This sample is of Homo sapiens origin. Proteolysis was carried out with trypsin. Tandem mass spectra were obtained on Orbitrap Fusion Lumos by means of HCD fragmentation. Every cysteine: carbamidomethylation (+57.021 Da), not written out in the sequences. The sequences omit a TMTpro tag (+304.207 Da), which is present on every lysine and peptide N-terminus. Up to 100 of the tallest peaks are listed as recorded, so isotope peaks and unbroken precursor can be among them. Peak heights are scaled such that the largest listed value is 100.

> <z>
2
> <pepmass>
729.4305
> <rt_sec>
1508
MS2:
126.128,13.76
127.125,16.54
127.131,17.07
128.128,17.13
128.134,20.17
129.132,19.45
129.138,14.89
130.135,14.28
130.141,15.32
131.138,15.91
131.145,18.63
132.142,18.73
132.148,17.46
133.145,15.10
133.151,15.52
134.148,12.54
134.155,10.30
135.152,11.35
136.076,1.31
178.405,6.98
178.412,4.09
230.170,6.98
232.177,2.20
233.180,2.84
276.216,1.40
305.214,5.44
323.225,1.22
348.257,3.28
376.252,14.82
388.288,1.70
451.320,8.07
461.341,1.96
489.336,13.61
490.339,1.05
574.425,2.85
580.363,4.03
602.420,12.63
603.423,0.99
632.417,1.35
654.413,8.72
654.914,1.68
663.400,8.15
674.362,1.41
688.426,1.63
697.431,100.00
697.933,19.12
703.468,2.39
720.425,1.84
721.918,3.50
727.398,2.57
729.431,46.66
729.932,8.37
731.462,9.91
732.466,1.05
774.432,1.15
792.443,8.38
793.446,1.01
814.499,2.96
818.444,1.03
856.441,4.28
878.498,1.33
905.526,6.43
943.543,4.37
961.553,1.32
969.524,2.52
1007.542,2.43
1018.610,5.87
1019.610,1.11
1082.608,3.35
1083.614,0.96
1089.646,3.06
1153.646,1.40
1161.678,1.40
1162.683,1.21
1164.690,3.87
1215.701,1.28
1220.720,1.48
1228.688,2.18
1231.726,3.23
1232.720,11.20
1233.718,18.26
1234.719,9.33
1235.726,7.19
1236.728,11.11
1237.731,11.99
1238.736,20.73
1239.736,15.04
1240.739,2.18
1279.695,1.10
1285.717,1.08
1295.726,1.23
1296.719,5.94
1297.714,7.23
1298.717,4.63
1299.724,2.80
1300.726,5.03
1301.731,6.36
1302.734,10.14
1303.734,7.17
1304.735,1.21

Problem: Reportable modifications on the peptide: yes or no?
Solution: Reportable modification: yes; oxidation on M5.

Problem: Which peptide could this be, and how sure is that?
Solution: ALIEM(ox)EK, probability 99%

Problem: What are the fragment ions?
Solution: 451.32 y1, 580.36 y2, 727.40 y3, 856.44 y4, 969.52 y5, 1082.61 y6, 376.25 b1, 489.34 b2, 602.42 b3, 731.46 b4, 878.50 b5, 1007.54 b6, 663.40 y3-CH4SO, 792.44 y4-CH4SO, 905.53 y5-CH4SO, 1018.61 y6-CH4SO, 814.50 b5-CH4SO, 943.54 b6-CH4SO, 348.26 a1, 461.34 a2, 574.43 a3, 703.47 a4, 697.43 precursor-CH4SO^2+, 720.43 precursor-H2O^2+, 729.43 precursor^2+, 305.21 intact tag, 126.13 reporter, 127.13 reporter, 127.13 reporter, 128.13 reporter, 128.13 reporter, 129.13 reporter, 129.14 reporter, 130.14 reporter, 130.14 reporter, 131.14 reporter, 131.15 reporter, 132.14 reporter, 132.15 reporter, 133.15 reporter, 133.15 reporter, 134.15 reporter, 134.16 reporter, 135.15 reporter, 490.34 b2 isotope, 603.42 b3 isotope, 697.93 precursor-CH4SO^2+ isotope, 729.93 precursor^2+ isotope, 732.47 b4 isotope, 793.45 y4-CH4SO isotope, 1019.61 y6-CH4SO isotope, 1083.61 y6 isotope